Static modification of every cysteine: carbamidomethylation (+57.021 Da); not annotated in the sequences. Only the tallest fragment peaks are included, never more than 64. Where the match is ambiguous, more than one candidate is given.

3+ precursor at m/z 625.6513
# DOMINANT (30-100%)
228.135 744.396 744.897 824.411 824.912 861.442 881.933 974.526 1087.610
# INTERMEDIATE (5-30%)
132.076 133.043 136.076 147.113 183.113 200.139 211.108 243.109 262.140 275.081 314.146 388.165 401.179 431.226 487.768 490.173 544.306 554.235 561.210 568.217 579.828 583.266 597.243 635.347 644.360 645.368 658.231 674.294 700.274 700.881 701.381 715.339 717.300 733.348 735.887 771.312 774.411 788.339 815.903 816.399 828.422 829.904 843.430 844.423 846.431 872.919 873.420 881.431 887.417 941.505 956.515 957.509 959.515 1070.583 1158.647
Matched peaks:
133.043 C(cam) immonium
147.113 y1
200.139 a2
211.108 b2-NH3
228.135 b2
243.109 internal NQ
262.140 y2
275.081 internal NC
314.146 internal NQA
388.165 b3
401.179 internal SNQA
431.226 y7 2+
487.768 y8 2+
490.173 internal CSNQ
544.306 y9 2+
579.828 y10 2+
635.347 y11-NH3 2+
645.368 y5
700.274 b6-NH3
700.881 y12 2+
701.381 y12 2+ isotope
717.300 b6
735.887 y13-NH3 2+
744.396 y13 2+
744.897 y13 2+ isotope
771.312 b7-NH3
774.411 y6
788.339 b7
815.903 y14-NH3 2+
816.399 y14-NH3 2+ isotope
824.411 y14 2+
843.430 y7-H2O
844.423 y7-NH3
861.442 y7
872.919 y15-NH3 2+
873.420 y15-NH3 2+ isotope
881.431 y15 2+
881.933 y15 2+ isotope
956.515 y8-H2O
957.509 y8-NH3
974.526 y8
1070.583 y9-NH3
1087.610 y9
1158.647 y10
Plausible peptides:
1. LNCSNQAILSENRLDK	0.99
Modifications: only the fixed ones
Explained intensity: 74%
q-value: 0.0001
From protein: Cytochrome P450 monooxygenase 37 (KIW84_044339, A0A9D5AVA3)
Residues: 300-315
Species: Pisum sativum
Order not fixed by the main ion series: N5-Q6, N12-L14

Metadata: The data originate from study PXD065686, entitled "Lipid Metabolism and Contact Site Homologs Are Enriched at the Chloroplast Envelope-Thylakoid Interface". Sample organism: Lathyrus oleraceus. Experimental condition: material: chloroplast membrane fraction; extract: sucrose gradient membrane fraction, in-gel tryptic digest. Proteins were digested with trypsin. Instrument for these spectra: Orbitrap Eclipse.